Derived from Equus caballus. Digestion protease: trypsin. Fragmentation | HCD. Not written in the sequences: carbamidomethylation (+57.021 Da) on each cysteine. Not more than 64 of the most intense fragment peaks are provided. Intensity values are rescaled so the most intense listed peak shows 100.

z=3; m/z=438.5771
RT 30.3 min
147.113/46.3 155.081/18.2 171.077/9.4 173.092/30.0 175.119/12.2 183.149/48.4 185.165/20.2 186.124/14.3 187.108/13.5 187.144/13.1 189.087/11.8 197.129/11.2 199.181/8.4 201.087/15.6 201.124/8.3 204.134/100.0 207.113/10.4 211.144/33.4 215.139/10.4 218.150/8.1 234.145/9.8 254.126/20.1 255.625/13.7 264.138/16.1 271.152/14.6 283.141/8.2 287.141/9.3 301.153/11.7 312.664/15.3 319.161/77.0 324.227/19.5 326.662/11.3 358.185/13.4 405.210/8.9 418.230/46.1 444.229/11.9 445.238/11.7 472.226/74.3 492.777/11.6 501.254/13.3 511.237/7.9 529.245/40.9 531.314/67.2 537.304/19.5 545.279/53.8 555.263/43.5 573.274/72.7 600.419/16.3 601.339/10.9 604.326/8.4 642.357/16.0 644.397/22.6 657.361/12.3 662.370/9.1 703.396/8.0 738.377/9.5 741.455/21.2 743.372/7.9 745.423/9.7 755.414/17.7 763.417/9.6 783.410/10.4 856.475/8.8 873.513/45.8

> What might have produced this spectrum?
NRSNTPILVDGK
Certainty: 99%

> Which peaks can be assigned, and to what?
147.113 y1
183.149 int(PI-CO)
186.124 y2-H2O
187.108 y2-NH3
204.134 y2
211.144 int(PI)
254.126 b2-NH3
271.152 b2
287.141 b5++
301.153 y3-H2O
319.161 y3
324.227 int(PIL)
326.662 b6-H2O++
358.185 b3
418.230 y4
444.229 a4
472.226 b4
531.314 y5
545.279 a5
555.263 b5-H2O
573.274 b5
644.397 y6
657.361 p++
741.455 y7
755.414 a7
783.410 b7

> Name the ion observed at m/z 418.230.
Peak at m/z 418.230, assigned y4: the last 4 residues (VDGK), charge 1+.